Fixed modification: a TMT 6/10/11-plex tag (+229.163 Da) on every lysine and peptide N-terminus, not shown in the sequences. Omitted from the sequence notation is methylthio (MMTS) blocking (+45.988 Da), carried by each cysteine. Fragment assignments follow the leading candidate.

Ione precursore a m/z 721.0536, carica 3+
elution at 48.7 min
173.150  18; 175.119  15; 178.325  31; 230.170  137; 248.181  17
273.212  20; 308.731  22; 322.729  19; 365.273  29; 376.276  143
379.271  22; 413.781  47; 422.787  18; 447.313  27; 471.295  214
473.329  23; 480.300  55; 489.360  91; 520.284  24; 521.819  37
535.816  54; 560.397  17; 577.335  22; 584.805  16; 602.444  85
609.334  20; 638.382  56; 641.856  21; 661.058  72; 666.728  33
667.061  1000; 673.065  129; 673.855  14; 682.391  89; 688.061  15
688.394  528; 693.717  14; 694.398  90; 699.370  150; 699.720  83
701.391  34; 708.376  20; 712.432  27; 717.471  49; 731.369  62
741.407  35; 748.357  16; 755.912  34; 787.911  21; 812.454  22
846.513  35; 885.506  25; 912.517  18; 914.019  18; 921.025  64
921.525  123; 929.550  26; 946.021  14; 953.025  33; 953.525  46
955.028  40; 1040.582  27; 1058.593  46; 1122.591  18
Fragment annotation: 376.276 = y1 +K; 489.360 = y2 +I; 602.444 = y3 +I; 717.471 = y4 +D; 846.513 = y5 +E; 1122.591 = y7 +EM[+15.9949]; 322.729 = b2 2+ +GK; 379.271 = b3 2+ +I; 520.284 = b5 2+ +S[+79.9663]D; 584.805 = b6 2+ +E; 929.550 = y6-CH4SO; 1058.593 = y7-CH4SO; 413.781 = b4-H3PO4 2+; 471.295 = b5-H3PO4 2+; 535.816 = b6-H3PO4 2+; 609.334 = b7-H3PO4 2+; 673.855 = b8-H3PO4 2+; 731.369 = b9-H3PO4 2+; 787.911 = b10-H3PO4 2+; 688.394 = prec-H3PO4 3+; 699.720 = prec-CH4SO 3+; 230.170 = intact tag
Top candidate: GKIS[+79.9663]DEM[+15.9949]EDIIK
Confidence: 99%
Other possibilities: none
PTMs: phosphorylation on S4 and oxidation on M7 | Formula: C82[13C]12H161N17[15N]3O32PS | Calculated mass: 2160.1358 Da | Precursor mass error: +1.5 ppm | Cleavages seen: 9 of 11 | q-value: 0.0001 | From protein: Gamma-glutamylcyclotransferase (Ggct, Q9D7X8) | Protein's organism: Mus musculus | Stretches of unproven order: G1-K2, S4-D5

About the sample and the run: This sample is of Mus musculus origin. The sample: strain: C57BL/6J; material: quadriceps muscle; extract: TiO2 phosphopeptide enrichment (acetyl-lysine flow-through); sex: male; mixed groups: young, aged, aged + Corylin, pooled reference. Digestion enzyme: trypsin. Spectra from Orbitrap Fusion Lumos.